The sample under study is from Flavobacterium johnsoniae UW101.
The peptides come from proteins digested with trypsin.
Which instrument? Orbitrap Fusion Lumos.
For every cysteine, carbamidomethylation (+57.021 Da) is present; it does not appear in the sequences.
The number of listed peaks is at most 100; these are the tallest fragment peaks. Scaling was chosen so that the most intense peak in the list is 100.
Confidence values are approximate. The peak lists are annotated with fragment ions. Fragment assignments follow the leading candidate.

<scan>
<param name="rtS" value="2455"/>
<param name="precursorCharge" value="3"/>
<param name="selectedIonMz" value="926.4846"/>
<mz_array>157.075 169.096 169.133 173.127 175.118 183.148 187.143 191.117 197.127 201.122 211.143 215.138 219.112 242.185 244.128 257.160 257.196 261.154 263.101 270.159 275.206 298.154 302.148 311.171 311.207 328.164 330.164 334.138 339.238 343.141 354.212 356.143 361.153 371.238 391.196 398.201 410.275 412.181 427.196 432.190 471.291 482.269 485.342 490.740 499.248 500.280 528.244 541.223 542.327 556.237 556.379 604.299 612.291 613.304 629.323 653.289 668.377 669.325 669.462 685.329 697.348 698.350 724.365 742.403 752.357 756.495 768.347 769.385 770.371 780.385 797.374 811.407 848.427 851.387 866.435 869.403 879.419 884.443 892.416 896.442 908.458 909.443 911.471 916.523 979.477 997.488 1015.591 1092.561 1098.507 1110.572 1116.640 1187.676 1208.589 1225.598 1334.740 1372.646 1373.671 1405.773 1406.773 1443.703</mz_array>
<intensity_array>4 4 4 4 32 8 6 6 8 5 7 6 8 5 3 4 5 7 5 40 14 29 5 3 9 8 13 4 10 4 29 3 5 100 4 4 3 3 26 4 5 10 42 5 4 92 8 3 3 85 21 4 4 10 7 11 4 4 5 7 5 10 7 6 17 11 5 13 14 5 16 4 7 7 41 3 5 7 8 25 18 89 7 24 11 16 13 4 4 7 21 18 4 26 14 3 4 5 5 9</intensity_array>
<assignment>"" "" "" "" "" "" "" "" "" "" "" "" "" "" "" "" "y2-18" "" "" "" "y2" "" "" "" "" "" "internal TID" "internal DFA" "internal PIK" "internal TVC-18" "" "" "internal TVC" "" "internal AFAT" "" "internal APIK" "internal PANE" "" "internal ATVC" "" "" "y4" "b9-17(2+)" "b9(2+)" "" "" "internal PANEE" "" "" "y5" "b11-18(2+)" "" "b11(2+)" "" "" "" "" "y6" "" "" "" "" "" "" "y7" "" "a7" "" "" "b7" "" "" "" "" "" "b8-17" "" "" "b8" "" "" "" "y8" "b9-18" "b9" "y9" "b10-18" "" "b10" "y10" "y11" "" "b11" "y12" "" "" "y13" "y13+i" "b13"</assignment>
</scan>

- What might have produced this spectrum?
    KPANEEQVTIDFAFATVCSIAPIKK | 0.99

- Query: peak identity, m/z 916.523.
  The ion y8 gives the peak at m/z 916.523; it corresponds to the last 8 residues (CSIAPIKK), charge 1+.

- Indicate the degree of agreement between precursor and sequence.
  -5.4 ppm, based on a calculated m/z of 926.4896.

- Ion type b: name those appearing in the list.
  b7, b8, b9, b10, b11 and b13.

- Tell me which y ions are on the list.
  y2, y4, y5, y6, y7, y8, y9, y10, y11, y12 and y13.